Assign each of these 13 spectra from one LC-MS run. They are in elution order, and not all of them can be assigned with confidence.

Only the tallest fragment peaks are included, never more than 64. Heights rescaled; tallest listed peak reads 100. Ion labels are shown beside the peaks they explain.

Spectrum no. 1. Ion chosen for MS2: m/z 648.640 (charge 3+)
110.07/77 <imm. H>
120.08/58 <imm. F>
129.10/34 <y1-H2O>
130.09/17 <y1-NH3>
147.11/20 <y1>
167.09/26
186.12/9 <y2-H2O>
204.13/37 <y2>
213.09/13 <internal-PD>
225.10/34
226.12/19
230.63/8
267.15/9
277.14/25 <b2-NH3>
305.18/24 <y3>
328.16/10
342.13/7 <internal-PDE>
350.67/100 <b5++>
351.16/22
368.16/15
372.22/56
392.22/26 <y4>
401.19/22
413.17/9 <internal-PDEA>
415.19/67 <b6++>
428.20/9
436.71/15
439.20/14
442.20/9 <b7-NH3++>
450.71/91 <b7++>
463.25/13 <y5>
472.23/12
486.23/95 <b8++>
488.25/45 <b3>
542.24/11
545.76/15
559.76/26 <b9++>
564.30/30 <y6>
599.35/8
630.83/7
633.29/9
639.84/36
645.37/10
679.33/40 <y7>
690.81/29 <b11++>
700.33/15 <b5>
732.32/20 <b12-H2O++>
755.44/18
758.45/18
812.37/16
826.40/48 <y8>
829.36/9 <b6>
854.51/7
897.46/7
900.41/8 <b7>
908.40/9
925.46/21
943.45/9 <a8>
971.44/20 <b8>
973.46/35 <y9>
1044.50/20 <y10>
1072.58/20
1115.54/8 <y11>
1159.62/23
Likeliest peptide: HRH[+57.0215]PDEAAFFDTASTGK, 55%; alternatively H[+57.0215]RHPDEAAFFDTASTGK, 10%; alternatively [+57.0215]-HRHPDEAAFFDTASTGK, 5%
Same sequence; the site is what is uncertain.
Observed mass: 1942.898 Da

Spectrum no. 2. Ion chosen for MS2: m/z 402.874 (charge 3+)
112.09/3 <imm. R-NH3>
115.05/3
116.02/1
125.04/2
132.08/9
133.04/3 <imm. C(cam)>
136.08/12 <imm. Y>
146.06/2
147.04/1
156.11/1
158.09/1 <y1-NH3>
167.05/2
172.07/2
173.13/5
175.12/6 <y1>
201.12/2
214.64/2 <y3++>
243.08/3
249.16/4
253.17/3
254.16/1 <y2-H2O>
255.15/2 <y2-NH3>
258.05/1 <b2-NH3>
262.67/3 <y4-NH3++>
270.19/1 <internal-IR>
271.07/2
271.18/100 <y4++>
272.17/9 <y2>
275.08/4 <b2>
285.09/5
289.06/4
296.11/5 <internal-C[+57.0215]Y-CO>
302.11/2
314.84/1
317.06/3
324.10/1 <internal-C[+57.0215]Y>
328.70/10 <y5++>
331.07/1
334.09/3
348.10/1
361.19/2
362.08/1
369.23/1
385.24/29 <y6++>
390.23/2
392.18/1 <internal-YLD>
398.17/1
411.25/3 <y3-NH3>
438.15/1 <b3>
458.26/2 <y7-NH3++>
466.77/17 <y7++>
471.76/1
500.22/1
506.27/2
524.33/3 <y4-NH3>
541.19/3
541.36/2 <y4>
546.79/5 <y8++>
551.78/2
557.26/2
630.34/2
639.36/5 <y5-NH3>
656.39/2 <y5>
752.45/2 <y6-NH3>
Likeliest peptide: NC[+57.0215]YLDIRPR, 99%
Formula: C51H83N17O15S
Monoisotopic mass: 1205.5975 Da
Share of listed intensity explained: 74%
Backbone bonds with an ion: 8 of 8
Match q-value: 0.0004
Observed mass: 1205.600 Da
Order not fixed by the main ion series: none

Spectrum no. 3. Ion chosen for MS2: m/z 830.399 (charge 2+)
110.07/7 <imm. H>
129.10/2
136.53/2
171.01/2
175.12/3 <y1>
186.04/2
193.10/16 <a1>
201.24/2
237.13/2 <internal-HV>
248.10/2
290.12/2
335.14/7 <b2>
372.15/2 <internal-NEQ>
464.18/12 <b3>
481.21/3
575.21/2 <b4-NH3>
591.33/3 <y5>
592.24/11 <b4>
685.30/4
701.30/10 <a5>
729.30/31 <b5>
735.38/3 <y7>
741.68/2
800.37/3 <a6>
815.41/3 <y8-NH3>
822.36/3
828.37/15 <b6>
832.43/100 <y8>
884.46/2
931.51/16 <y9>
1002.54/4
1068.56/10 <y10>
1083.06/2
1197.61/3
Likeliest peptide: [+57.0215]-YNEQHVPGSPFTAR, 70%
Observed mass: 1658.783 Da

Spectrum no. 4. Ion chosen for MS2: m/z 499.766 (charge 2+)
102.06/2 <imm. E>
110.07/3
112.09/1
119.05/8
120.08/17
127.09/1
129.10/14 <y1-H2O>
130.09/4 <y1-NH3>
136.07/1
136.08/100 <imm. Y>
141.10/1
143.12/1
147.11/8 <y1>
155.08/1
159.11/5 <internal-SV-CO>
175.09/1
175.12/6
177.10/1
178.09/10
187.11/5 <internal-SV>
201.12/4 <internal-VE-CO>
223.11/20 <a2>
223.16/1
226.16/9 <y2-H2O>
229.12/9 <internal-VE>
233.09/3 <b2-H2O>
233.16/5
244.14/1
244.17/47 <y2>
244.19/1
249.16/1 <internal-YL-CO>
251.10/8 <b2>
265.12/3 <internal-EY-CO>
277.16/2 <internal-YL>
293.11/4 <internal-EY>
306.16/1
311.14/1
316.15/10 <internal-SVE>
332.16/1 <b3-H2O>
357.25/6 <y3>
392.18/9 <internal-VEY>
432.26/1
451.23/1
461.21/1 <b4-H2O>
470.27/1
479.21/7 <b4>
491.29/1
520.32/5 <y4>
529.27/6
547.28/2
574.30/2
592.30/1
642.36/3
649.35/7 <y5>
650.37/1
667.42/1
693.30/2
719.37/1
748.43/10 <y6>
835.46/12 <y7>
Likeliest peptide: YSVEYLPK, 99%
Formula: C48H71N9O14
Monoisotopic mass: 997.5120 Da
Share of listed intensity explained: 78%
Backbone bonds with an ion: 7 of 7
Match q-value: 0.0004
Observed mass: 997.517 Da
Order not fixed by the main ion series: none

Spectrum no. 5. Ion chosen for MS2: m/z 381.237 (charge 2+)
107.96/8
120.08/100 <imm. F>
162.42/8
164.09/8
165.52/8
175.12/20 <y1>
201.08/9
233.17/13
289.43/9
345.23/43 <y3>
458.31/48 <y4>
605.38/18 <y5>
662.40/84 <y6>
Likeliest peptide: VGFIIGR, 99%
Formula: C36H60N10O8
Monoisotopic mass: 760.4596 Da
Share of listed intensity explained: 83%
Backbone bonds with an ion: 5 of 6
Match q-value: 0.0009
Observed mass: 760.459 Da
Order not fixed by the main ion series: I5-G6

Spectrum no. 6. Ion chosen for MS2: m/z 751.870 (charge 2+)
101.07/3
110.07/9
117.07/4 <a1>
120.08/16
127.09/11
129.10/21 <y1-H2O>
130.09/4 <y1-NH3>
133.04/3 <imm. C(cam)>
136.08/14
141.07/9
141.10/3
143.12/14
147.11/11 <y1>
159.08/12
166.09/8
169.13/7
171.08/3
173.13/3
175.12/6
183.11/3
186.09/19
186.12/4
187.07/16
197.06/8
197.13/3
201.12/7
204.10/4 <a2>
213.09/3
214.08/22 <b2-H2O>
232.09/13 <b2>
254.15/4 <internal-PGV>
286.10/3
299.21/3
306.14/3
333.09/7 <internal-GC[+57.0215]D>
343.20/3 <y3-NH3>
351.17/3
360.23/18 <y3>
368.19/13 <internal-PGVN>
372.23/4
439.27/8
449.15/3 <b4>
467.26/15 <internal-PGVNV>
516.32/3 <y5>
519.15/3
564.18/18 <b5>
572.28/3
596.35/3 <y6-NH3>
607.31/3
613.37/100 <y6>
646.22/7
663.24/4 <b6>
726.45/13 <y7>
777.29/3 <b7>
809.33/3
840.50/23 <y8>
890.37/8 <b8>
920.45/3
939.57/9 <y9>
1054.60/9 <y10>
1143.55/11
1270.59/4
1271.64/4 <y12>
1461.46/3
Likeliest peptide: [+57.0215]-SSGC[+57.0215]DVNLPGVNVK, 70%
Observed mass: 1501.725 Da

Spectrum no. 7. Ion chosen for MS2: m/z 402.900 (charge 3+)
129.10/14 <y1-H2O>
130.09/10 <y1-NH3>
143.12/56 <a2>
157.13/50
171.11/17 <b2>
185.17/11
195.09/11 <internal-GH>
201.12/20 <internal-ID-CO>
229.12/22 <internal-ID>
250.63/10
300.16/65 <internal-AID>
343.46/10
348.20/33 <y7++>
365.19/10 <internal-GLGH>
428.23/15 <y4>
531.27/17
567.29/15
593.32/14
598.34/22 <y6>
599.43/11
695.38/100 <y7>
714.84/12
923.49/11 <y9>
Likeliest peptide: VAIDLPGLGHSK, 90%
Formula: C54H91N15O16
Monoisotopic mass: 1205.6768 Da
Share of listed intensity explained: 73%
Backbone bonds with an ion: 5 of 11
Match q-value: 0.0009
Observed mass: 1205.678 Da
Order not fixed by the main ion series: V1-A2, D4-L5, G7-L8, G9-K12

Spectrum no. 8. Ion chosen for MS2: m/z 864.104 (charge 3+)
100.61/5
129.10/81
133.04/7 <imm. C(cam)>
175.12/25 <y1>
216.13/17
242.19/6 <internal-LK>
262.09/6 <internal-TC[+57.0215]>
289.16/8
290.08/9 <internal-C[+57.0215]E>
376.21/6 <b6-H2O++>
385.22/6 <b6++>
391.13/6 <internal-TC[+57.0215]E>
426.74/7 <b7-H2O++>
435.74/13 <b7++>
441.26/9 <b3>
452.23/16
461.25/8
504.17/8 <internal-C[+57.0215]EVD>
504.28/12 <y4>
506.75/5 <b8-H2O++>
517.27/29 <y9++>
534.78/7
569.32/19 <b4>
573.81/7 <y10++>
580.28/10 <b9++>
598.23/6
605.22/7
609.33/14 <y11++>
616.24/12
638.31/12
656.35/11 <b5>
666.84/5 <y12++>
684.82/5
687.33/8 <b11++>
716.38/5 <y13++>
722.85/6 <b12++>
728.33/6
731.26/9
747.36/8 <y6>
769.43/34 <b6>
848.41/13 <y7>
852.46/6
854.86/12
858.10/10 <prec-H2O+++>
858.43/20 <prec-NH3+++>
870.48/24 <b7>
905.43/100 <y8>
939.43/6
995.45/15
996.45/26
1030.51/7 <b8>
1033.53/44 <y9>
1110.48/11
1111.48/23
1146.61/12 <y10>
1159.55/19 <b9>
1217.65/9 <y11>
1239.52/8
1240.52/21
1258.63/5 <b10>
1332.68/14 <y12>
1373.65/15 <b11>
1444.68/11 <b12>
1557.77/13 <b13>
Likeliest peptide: [+57.0215]-RQVQSLTC[+57.0215]EVDALKGTNESLER, 55%
Observed mass: 2589.290 Da

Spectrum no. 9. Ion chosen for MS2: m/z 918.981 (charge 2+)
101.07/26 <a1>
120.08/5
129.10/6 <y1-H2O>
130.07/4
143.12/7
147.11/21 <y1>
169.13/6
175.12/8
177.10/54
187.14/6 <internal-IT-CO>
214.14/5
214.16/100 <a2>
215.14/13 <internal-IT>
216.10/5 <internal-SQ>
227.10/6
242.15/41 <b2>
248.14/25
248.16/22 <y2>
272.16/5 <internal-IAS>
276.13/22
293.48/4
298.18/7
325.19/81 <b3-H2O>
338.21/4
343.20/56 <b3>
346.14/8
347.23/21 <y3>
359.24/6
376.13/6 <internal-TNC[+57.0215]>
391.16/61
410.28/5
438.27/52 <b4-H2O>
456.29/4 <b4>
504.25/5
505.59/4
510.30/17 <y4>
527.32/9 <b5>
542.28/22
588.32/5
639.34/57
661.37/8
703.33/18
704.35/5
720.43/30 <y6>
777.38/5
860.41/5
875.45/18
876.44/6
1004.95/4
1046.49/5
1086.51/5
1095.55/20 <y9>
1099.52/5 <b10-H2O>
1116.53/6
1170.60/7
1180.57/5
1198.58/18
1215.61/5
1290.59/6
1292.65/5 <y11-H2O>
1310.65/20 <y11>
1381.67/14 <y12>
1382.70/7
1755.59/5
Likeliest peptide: [+57.0215]-AITIASQTNC[+57.0215]PLYVTK, 75%
Observed mass: 1835.947 Da

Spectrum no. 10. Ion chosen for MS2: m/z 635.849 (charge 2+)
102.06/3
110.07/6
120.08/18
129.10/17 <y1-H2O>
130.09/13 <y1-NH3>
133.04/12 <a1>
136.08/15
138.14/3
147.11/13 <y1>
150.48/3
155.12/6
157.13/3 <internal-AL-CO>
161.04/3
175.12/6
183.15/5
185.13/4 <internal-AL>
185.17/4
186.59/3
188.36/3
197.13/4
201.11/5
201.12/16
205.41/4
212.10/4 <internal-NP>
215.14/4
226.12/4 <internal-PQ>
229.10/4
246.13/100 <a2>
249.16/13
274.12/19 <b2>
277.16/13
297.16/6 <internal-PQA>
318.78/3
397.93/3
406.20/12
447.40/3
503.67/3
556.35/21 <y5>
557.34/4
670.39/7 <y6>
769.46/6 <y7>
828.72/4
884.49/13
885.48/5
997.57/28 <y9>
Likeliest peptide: C[+57.0215]ILDVNPQALK, 99%
Formula: C55H95N15O17S
Monoisotopic mass: 1269.6751 Da
Share of listed intensity explained: 57%
Backbone bonds with an ion: 5 of 10
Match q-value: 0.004
Observed mass: 1269.683 Da
Order not fixed by the main ion series: C1-I2, L3-D4, P7-L10

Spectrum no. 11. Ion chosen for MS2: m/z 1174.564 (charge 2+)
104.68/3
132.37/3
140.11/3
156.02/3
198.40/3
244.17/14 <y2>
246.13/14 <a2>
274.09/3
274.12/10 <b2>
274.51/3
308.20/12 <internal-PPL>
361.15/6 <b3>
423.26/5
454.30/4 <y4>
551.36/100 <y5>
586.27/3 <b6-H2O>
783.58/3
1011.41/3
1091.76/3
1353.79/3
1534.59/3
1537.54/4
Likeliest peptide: C[+57.0215]LSGSVYC[+57.0215]EEVDIDAVPPLPK, 90%
Formula: C102H162N24O35S2
Monoisotopic mass: 2347.1076 Da
Share of listed intensity explained: 79%
Backbone bonds with an ion: 5 of 20
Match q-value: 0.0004
Observed mass: 2347.113 Da
Order not fixed by the main ion series: C1-L2, G4-V16, P18-L19, P20-K21

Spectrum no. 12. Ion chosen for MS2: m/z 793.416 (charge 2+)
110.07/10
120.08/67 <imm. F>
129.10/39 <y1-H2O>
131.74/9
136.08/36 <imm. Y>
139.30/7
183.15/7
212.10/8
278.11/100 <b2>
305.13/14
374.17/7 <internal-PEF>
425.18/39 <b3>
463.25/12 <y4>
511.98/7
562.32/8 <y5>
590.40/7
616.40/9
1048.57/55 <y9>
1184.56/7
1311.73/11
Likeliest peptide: YNFLPEFLVSTQK, 90%
Formula: C76H112N16O21
Monoisotopic mass: 1584.8188 Da
Share of listed intensity explained: 79%
Backbone bonds with an ion: 5 of 12
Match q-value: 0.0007
Observed mass: 1584.817 Da
Order not fixed by the main ion series: Y1-N2, P5-L8, S10-K13

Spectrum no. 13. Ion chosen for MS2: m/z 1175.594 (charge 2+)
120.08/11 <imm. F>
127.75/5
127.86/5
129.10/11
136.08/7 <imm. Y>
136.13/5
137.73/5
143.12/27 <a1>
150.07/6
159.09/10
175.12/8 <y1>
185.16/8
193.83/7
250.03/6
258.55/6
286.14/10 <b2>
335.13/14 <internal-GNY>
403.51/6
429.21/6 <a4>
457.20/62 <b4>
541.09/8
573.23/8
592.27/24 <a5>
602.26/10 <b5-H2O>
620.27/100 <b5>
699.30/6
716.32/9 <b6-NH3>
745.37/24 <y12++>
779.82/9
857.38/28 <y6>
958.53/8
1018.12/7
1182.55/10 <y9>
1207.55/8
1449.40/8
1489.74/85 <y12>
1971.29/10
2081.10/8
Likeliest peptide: [+57.0215]-LDGNYLKPPIPLDLMMC[+57.0215]FR, 40%
Observed mass: 2349.173 Da

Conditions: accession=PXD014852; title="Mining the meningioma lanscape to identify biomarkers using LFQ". Sample: Homo sapiens. Recorded for this sample: material: brain tumor tissue; clinical group: meningioma. Digested with trypsin. These are HCD spectra acquired on Q Exactive.